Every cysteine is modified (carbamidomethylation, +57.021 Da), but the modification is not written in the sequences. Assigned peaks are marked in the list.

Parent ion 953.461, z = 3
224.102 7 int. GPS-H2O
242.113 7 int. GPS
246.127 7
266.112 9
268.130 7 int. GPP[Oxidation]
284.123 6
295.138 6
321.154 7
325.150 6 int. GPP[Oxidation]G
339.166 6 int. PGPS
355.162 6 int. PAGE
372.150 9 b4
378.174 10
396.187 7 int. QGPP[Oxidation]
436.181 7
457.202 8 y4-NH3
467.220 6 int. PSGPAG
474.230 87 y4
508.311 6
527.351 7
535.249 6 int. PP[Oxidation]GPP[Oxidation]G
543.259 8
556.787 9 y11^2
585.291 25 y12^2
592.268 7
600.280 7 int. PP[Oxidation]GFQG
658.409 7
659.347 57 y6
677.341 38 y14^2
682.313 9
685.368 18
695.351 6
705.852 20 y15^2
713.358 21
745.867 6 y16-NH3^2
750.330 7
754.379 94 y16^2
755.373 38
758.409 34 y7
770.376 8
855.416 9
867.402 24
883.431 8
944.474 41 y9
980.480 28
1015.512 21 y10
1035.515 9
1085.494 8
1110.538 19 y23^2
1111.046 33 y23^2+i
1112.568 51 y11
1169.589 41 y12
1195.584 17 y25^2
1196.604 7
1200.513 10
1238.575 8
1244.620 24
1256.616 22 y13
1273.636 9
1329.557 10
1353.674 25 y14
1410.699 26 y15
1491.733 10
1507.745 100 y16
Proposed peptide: GEQGPP[Oxidation]GPP[Oxidation]GFQGLPGPSGPAGEVGKP[Oxidation]GER
Certainty: long shot
Measured neutral mass: 2857.361 Da

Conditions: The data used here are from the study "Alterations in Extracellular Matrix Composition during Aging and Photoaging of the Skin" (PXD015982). The sample derives from Homo sapiens. Conditions of this sample: material: skin, inner arm (sun-protected). The protease here was trypsin. Spectra from LTQ Orbitrap Velos.